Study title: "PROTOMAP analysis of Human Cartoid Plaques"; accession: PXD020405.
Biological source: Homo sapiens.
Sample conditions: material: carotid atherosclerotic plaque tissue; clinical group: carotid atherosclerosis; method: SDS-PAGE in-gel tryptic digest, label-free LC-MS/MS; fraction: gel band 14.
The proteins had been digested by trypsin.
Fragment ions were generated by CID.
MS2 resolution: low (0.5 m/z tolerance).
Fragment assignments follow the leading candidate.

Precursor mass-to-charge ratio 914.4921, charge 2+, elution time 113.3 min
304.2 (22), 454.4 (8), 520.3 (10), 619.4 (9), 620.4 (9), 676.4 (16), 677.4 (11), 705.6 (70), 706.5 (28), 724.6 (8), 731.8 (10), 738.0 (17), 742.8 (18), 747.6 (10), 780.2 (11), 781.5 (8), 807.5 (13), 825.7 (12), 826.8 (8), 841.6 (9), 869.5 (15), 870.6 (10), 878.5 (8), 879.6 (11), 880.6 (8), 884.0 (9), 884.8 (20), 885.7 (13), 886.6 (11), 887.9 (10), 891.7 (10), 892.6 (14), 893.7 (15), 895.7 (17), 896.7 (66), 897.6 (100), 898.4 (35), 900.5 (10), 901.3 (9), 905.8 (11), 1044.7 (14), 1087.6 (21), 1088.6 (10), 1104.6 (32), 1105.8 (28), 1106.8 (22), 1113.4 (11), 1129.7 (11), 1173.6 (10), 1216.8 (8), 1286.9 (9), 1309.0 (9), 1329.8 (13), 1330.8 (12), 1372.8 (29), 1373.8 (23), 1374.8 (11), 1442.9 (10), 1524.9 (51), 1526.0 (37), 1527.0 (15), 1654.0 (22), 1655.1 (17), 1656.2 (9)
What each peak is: 1524.9 b13, 1526.0 b13 isotope, 1104.6 y9, 1654.0 b14 or y14-H2O, 304.2 y2, 1087.6 y9-NH3, 676.4 y5, 892.6 b8-H2O, 780.2 y13++, 905.8 p-H2O++, 900.5 y7-H2O, 520.3 y4, 1088.6 y9-NH3 isotope, 781.5 b7, 454.4 a4, 724.6 b6
Suggested sequence: [+27.9949]-KLVILEGELERSEER, 75%; or K[+27.9949]LVILEGELERSEER, 10%; or anything else, 15%
Protein: Tropomyosin beta chain (TPM2, P07951) | Position in protein: 168-182 | Organism: Homo sapiens | Neutral mass: 1826.970 Da